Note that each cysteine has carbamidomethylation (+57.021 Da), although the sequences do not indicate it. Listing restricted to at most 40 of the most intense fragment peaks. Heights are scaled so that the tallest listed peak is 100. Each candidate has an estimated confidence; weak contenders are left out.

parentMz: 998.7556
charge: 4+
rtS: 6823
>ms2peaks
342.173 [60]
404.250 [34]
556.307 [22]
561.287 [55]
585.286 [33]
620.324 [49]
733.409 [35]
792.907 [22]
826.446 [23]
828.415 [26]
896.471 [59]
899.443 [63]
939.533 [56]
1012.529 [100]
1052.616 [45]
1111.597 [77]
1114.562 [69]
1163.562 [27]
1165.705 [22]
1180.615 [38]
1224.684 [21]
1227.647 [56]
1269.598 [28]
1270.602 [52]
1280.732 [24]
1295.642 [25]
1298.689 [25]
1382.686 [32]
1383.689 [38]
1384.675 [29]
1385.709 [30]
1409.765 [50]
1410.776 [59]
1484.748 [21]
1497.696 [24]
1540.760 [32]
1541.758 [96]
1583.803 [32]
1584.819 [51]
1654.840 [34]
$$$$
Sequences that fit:
1. KDIENEVAIVISGANISGIGKDDGVDSN[+0.9840]GNLYITDGSLK | probable, 90%
Modified residues: deamidation on N28
Calculated mass: 3990.9910 Da
Error: +0.6 ppm
Intensity explained: 42%
Bond coverage: 14 of 38
Taxon: Streptococcus mutans
Neutral mass: 3990.993 Da
Stretches of unproven order: K1-V7, S12-I16, S17-V25, G29-L31, T34-D35, G36-K39
Ions assigned:
y_4	404.25
y_6	620.32
y_7	733.41
y_8	896.47
y_11	1180.62
y_12	1295.64
y_13	1382.69
y_14	1497.70
y_23++	1163.56
y_28++	1384.68
b_7	828.42
b_8	899.44
b_9	1012.53
b_10	1111.60
b_10++	556.31
b_11	1224.68
y_13 M+1	1383.69

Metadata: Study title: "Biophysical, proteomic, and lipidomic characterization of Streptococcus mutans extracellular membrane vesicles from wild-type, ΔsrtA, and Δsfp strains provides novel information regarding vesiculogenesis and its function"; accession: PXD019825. The sample was taken from Streptococcus mutans serotype C. Sample details: material: cytoplasmic membrane; medium: Terleckyj defined medium; genotype: srtA deletion. Digestion: trypsin. Tandem mass spectra were obtained on Q Exactive HF.